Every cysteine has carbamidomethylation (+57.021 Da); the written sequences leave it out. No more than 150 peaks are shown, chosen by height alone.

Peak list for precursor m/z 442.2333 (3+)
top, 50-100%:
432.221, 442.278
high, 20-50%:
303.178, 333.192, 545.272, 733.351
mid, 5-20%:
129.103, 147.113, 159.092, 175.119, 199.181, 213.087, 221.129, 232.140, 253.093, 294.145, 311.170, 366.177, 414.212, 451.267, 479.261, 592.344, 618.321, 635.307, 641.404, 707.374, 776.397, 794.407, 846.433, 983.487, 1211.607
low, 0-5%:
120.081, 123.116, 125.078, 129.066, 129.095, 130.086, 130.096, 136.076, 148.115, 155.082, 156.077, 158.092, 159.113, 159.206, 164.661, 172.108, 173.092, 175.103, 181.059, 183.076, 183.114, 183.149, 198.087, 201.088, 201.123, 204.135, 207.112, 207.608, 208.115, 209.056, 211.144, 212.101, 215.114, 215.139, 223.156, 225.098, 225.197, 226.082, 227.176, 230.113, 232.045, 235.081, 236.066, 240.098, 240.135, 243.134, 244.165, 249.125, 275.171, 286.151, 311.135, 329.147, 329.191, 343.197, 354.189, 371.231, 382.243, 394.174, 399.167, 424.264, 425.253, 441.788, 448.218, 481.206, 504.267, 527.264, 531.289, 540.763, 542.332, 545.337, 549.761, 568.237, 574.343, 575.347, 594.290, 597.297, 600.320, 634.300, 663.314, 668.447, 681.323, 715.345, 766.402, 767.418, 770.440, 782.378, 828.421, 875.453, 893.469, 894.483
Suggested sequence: LLDHIDSVEAGR
Est. probability: 0.99
Theoretical neutral mass: 1323.6783 Da
Share of listed intensity explained: 47%
Bond coverage: 11 of 11
Protein: Kinesin-like protein KIF21A (LOC113502230, A0A7E5WFQ2)
Protein positions: 902-913
Organism: Trichoplusia ni
Order not fixed by the main ion series: none
Fragment assignments:
129.066: int AG
158.092: y1-17
173.092: int EA-28
175.119: y1
183.076: int EA-18
199.181: a2
201.088: int EA
207.608: y4-18^2+
215.114: y2-17
225.098: int DH-28
227.176: b2
232.140: y2
240.135: b4^2+
253.093: int DH
286.151: y3-17
303.178: y3
354.189: b6^2+
366.177: int LDH
414.212: y4-18
432.221: y4
451.267: a4
479.261: b4
481.206: int DHID
531.289: y5
540.763: y10-18^2+
549.761: y10^2+
574.343: b5-18
592.344: b5
597.297: y11-18^2+
618.321: y6
707.374: b6
715.345: y7-18
733.351: y7
776.397: b7-18
794.407: b7
828.421: y8-18
846.433: y8
875.453: b8-18
893.469: b8
983.487: y9
1211.607: y11

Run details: Species listed for the study: Spodoptera frugiperda and Trichoplusia ni. Sample details: strain: High Five; material: cells; extract: tryptic peptides, high pH reversed-phase prefractionated; method: MaxQuant Andromeda peak list, HCD FTMS. The digest was prepared with trypsin. Note that fragments of known charge are reported as if singly charged.